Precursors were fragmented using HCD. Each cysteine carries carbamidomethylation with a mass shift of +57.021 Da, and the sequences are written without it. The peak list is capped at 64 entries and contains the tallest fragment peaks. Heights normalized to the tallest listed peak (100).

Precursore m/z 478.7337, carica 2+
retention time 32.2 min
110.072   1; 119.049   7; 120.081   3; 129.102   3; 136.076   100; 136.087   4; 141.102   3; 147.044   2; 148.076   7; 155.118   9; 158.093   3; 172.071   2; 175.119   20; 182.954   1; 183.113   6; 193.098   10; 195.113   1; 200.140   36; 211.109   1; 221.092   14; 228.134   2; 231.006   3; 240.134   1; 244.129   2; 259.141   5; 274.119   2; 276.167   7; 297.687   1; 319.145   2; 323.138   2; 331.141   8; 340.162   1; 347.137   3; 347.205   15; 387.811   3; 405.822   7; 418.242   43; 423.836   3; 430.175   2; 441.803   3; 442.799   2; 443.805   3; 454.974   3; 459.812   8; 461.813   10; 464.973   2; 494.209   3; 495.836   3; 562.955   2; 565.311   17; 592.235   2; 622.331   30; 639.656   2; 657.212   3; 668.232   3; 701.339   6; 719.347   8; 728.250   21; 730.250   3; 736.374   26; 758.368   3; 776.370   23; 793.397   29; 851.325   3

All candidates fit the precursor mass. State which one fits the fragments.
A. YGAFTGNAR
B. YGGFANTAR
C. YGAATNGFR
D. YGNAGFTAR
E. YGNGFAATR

E
Tally of matched b and y ions: 4 for A, 5 for B, 4 for C, 6 for D and 9 for E.

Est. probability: 0.99
What each peak is:
mz,ion
120.081,immonium F
136.076,immonium Y
158.093,y1-NH3+
172.071,internal GN
175.119,y1+
193.098,a2+
221.092,b2+
244.129,internal AAT
259.141,y2-NH3+
276.167,y2+
347.205,y3+
418.242,y4+
565.311,y5+
622.331,y6+
719.347,y7-NH3+
736.374,y7+
776.370,y8-NH3+
793.397,y8+